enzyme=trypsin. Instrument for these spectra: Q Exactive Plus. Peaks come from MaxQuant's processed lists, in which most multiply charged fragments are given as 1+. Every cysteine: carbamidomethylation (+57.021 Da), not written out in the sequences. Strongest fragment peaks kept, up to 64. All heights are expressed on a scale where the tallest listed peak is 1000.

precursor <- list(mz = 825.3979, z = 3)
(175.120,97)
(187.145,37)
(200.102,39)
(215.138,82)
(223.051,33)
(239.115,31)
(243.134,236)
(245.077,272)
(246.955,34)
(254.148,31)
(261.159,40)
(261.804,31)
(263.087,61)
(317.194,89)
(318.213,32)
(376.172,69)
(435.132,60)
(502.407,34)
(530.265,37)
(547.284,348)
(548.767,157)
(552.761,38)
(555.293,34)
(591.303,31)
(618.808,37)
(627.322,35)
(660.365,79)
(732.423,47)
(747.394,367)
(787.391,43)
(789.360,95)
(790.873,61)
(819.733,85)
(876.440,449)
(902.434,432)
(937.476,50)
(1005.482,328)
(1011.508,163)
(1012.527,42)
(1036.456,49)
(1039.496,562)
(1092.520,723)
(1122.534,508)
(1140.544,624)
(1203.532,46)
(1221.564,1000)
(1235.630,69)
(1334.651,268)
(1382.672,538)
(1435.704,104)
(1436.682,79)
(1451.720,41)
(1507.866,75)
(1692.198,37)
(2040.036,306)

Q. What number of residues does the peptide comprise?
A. 22 amino acid residues.

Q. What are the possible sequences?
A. ASDVMRELHTIESEESITEAAR - 99%

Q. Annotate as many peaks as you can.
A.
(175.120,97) [y_1]
(187.145,37) [internal TI-CO]
(200.102,39) [unknown]
(215.138,82) [internal TI]
(223.051,33) [unknown]
(239.115,31) [internal HT]
(243.134,236) [internal EL]
(245.077,272) [unknown]
(246.955,34) [unknown]
(254.148,31) [unknown]
(261.159,40) [unknown]
(261.804,31) [unknown]
(263.087,61) [unknown]
(317.194,89) [y_3]
(318.213,32) [unknown]
(376.172,69) [unknown]
(435.132,60) [unknown]
(502.407,34) [unknown]
(530.265,37) [y_5-NH3]
(547.284,348) [y_5]
(548.767,157) [unknown]
(552.761,38) [unknown]
(555.293,34) [unknown]
(591.303,31) [unknown]
(618.808,37) [b_11-NH3++]
(627.322,35) [b_11++]
(660.365,79) [y_6]
(732.423,47) [unknown]
(747.394,367) [y_7]
(787.391,43) [unknown]
(789.360,95) [b_7]
(790.873,61) [b_14-H2O++]
(819.733,85) [prec-NH3+++]
(876.440,449) [y_8]
(902.434,432) [b_8]
(937.476,50) [unknown]
(1005.482,328) [y_9]
(1011.508,163) [a_9]
(1012.527,42) [unknown]
(1036.456,49) [unknown]
(1039.496,562) [b_9]
(1092.520,723) [y_10]
(1122.534,508) [b_10-H2O]
(1140.544,624) [b_10]
(1203.532,46) [y_11-H2O]
(1221.564,1000) [y_11]
(1235.630,69) [b_11-H2O]
(1334.651,268) [y_12]
(1382.672,538) [b_12]
(1435.704,104) [y_13]
(1436.682,79) [unknown]
(1451.720,41) [b_13-H2O]
(1507.866,75) [unknown]
(1692.198,37) [unknown]
(2040.036,306) [unknown]

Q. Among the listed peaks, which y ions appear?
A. y1, y3, y5, y6, y7, y8, y9, y10, y11, y12 and y13.

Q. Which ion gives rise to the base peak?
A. The peak at m/z 1221.564 belongs to y_11, i.e. the last 11 residues (ESEESITEAAR), charge 1+.

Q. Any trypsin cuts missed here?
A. 1 in total, after R6.

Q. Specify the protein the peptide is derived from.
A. Putative signal-transduction protein (NVIE_022870, A0A060HTX1), residues 87 to 108.